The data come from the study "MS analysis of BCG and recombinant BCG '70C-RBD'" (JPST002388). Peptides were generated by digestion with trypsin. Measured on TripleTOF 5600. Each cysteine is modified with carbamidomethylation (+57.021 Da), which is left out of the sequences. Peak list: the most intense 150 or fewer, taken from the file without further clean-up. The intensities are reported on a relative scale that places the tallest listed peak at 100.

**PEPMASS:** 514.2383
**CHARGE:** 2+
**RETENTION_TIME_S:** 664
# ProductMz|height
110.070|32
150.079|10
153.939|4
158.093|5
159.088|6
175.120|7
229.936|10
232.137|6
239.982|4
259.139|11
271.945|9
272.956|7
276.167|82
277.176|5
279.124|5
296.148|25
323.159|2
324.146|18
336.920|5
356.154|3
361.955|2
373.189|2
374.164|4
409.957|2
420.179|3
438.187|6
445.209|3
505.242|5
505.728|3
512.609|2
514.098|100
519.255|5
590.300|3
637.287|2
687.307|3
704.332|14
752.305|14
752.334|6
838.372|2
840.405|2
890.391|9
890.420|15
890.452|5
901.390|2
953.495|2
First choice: HWNAGAN(deam)TR
Estimated confidence: almost certain, 99%
PTMs: deamidation on N7 | Molecular formula: C43H62N16O14 | Monoisotopic mass: 1026.4631 Da | Error: -1.1 ppm | Intensity explained: 56% | Backbone bonds with an ion: 7 of 8 | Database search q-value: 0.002 | Precursor neutral mass: 1026.462 Da
Ion assignments: 110.070 -> imm(H), 158.093 -> y1-NH3, 175.120 -> y1, 259.139 -> y2-NH3, 276.167 -> y2, 296.148 -> a2, 324.146 -> b2, 373.189 -> y3-H2O, 374.164 -> y3-NH3, 420.179 -> b3-H2O, 438.187 -> b3, 445.209 -> y4-NH3, 505.242 -> p-H2O(2+), 505.728 -> p-NH3(2+), 519.255 -> y5, 590.300 -> y6, 637.287 -> b6, 687.307 -> y7-NH3, 704.332 -> y7, 752.305 -> b7, 890.420 -> y8